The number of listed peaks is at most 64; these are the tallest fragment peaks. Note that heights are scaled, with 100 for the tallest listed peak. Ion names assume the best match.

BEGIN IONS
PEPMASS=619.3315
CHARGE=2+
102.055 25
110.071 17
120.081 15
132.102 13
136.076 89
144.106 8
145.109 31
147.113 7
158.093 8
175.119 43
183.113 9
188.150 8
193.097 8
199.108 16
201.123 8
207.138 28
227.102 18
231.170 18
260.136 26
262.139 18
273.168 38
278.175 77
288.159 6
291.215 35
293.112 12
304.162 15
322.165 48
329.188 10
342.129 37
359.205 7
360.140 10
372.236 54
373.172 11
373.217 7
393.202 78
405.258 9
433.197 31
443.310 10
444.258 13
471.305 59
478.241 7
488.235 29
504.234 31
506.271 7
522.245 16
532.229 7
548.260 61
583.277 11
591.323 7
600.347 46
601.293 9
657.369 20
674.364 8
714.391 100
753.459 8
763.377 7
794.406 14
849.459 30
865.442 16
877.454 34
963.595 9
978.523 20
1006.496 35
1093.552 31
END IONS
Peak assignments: 175.119 -> y1, 304.162 -> y2, 794.406 -> y6, 865.442 -> y7, 978.523 -> y8, 260.136 -> b1, 373.217 -> b2, 444.258 -> b3, 591.323 -> b4, 158.093 -> y1-NH3, 674.364 -> b5-H2O, 102.055 -> immonium E, 120.081 -> immonium F, 145.109 -> intact tag
Candidates, best first:
- [iTRAQ4plex]-DLAFTLEER (0.90)
Modifications: an iTRAQ 4-plex tag on the N-terminus | Molecular formula: C52[13C]3H88N13[15N]O18 | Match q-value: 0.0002 | From protein: NADP-dependent malic enzyme (Me1, P06801)

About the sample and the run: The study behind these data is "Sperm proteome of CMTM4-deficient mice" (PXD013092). Source species: Mus musculus. Experimental condition: material: sperm; itraq mix: Cmtm4 knockout and wild type. Peptides were produced with trypsin as the protease. The instrument in this experiment was Q Exactive.